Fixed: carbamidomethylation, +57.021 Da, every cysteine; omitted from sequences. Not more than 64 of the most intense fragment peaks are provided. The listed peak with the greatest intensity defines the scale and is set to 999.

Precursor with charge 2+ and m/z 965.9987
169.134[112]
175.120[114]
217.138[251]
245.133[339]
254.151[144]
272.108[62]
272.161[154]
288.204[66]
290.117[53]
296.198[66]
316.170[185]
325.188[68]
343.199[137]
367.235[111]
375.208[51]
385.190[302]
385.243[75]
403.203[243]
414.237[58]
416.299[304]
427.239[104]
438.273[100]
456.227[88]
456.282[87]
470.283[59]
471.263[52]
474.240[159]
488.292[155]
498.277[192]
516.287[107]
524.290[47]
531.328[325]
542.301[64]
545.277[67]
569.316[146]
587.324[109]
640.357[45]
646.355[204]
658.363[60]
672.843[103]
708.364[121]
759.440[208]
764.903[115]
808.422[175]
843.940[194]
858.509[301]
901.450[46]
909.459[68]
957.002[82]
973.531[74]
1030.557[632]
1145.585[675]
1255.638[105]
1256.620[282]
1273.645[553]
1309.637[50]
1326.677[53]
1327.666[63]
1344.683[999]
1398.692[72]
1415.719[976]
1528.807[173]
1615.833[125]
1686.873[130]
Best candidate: LMASLAAQDGDVIDDKLR 99%
Chemical formula: C81H139N23O29S
Calculated mass: 1929.9830 Da
Share of listed intensity explained: 88%
Stretches of unproven order: none
What each peak is: y1 (175.12); a2 (217.14); b2 (245.13); int ASL-H2O (254.15); int MAS-H2O (272.11); int ASL (272.16); y2 (288.20); int MAS (290.12); b3 (316.17); int ASLA (343.20); a4 (375.21); b4-H2O (385.19); b4 (403.20); y3 (416.30); a5 (488.29); b5-H2O (498.28); b5 (516.29); y4 (531.33); b6-H2O (569.32); b6 (587.32); b7-H2O (640.36); y5 (646.36); b7 (658.36); y12++ (672.84); y13++ (708.36); y6 (759.44); y14++ (764.90); y15++ (808.42); y16++ (843.94); y7 (858.51); b9 (901.45); y17++ (909.46); prec-H2O++ (957.00); y8 (973.53); y9 (1030.56); y10 (1145.59); y11-H2O (1255.64); y11-NH3 (1256.62); y11 (1273.65); y12-H2O (1326.68); y12-NH3 (1327.67); y12 (1344.68); y13-NH3 (1398.69); y13 (1415.72); y14 (1528.81); y15 (1615.83); y16 (1686.87)

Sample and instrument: Protease used: trypsin. The experiment used Q Exactive as its mass spectrometer.